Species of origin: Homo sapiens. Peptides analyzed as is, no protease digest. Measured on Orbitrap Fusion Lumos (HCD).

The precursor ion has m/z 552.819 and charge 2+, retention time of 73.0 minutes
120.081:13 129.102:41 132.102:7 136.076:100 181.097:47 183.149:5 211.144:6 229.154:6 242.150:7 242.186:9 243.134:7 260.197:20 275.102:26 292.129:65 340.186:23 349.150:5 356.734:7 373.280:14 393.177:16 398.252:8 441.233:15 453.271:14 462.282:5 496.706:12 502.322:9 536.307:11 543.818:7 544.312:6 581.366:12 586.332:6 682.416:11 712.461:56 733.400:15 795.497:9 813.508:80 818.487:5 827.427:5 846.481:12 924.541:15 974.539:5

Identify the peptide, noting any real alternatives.
YQTPLELKL
Conf.: near certain
Lower-ranked matches: nothing close

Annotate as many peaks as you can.
132.102: y1, 136.076: imm. Y, 183.149: int. PL-CO, 211.144: int. PL, 242.186: y2-H2O, 243.134: int. LE, 260.197: y2, 275.102: b2-NH3, 292.129: b2, 340.186: int. PLE, 356.734: y6++, 373.280: y3, 393.177: b3, 398.252: y7-H2O++, 441.233: int. TPLE, 453.271: int. PLEL, 462.282: y8-H2O++, 502.322: y4, 543.818: parent-H2O++, 581.366: int. PLELK, 712.461: y6, 795.497: y7-H2O, 813.508: y7, 827.427: b7-H2O, 924.541: y8-NH3

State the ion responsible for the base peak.
The ion imm. Y gives the peak at m/z 136.076; it corresponds to the immonium ion of tyrosine.

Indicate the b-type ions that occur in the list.
b2 and b3.

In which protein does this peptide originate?
Nuclear pore complex protein Nup98-Nup96 (NUP98, P52948), residues 1215 to 1223.

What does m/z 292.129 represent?
You are looking at b2 at m/z 292.129, which corresponds to the first 2 residues (YQ), charge 1+.